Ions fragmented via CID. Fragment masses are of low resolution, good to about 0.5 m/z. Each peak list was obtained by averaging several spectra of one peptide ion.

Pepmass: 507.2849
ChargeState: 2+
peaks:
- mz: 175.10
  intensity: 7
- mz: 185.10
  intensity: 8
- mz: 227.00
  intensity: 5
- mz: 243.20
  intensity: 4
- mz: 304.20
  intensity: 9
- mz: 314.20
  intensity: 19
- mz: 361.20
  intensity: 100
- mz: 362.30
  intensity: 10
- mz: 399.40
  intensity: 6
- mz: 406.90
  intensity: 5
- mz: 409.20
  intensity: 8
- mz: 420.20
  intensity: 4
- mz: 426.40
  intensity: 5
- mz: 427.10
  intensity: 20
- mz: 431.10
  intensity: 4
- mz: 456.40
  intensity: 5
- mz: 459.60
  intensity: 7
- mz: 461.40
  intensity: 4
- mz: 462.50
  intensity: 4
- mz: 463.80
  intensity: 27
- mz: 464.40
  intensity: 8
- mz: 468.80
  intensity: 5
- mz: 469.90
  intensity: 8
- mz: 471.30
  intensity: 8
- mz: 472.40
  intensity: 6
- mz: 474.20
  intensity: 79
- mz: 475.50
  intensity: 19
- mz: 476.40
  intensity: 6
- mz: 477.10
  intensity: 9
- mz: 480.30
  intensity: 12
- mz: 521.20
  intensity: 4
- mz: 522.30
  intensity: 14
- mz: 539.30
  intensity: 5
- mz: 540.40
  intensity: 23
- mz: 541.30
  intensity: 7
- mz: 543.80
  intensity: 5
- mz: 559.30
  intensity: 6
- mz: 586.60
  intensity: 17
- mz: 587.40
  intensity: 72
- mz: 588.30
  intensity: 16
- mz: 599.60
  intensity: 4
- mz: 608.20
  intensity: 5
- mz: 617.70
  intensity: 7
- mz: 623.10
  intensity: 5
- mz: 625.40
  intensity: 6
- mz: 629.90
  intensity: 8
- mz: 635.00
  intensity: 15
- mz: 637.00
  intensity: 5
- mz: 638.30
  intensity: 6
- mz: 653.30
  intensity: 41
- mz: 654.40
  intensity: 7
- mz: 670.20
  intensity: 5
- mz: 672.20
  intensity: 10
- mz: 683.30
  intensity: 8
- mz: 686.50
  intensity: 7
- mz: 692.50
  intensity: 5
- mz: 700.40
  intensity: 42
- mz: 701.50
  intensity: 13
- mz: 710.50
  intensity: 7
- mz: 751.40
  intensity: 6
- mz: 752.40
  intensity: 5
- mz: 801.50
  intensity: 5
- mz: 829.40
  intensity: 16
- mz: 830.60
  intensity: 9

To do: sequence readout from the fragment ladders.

A neutral mass of 1012.555 Da follows from the precursor at m/z 507.2849 with charge 2+.

y series read C-terminus first; origin at water plus a proton (19.018):
y1 175.10: +156.08 = R
y2 304.20: +129.10 = E
y3 361.20: +57.00 = G
y4 474.20: +113.00 = L/I
y5 587.40: +113.20 = L/I
y6 700.40: +113.00 = L/I
y7 829.40: +129.00 = E
Gap between the last y ion and the whole peptide (MH+): 184.16 = a gap that fits A + L/I, or P + S (order open)

b ladder (N-terminus first), start = proton (1.007):
b2 185.10: +184.09 = a gap that fits A + L/I, or P + S (order open)
b3 314.20: +129.10 = E
b4 427.10: +112.90 = L/I
b5 540.40: +113.30 = L/I
b6 653.30: +112.90 = L/I
b7 710.50: +57.20 = G
MH+ minus water minus the last b ion: 285.05 = a gap that fits E + R, or V + W (order open)

Reading, N- to C-terminus: [184.09]ELLLGER (unresolved stretches are given as masses). Read L as L or I.

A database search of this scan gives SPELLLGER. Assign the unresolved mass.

Gap 184.09 -> SP (184.085)
Calculated mass 1012.555 Da; observed 1012.555 Da.

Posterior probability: 0.99
Fragment ions: 361.20 y3, 474.20 y4, 587.40 y5, 700.40 y6, 653.30 b6, 463.80 y8^2+, 540.40 b5, 427.10 b4, 314.20 b3, 588.30 y5 isotope, 829.40 y7, 522.30 b5-H2O, 701.50 y6 isotope, 362.30 y3 isotope, 830.60 y7 isotope, 304.20 y2, 409.20 b4-H2O, 185.10 b2, 175.10 y1, 710.50 b7, 654.40 b6 isotope, 541.30 b5 isotope, 692.50 b7-H2O